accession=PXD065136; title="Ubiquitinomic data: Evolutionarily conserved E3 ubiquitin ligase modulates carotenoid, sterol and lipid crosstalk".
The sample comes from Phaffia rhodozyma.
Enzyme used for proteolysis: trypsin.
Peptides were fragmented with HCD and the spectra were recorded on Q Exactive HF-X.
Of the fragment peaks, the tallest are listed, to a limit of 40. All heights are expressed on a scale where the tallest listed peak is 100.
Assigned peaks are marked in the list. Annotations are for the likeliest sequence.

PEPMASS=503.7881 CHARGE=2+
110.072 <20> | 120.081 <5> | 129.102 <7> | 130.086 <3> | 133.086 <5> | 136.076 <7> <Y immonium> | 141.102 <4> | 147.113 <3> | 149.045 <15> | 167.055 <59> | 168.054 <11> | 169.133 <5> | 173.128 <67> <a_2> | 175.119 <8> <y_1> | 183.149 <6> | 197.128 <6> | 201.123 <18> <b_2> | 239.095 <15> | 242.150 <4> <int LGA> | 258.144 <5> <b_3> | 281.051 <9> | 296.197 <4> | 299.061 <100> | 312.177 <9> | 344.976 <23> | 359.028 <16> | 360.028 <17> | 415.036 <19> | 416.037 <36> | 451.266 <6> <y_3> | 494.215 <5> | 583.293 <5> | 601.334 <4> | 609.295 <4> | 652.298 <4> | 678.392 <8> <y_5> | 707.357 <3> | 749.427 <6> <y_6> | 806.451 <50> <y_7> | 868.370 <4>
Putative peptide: SLGANLLYR (prob. 0.99)
Molecular formula: C45H75N13O13
Calculated mass: 1005.5607 Da
Error: +0.9 ppm
Intensity explained: 30%
Bond coverage: 5 of 8
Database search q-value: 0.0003
Source protein: Chromatin modification-related protein EAF3 (A0A0F7SM26)
Residues: 225-233
Organism: Phaffia rhodozyma
Order not fixed by the main ion series: S1-L2, N5-L6, L7-Y8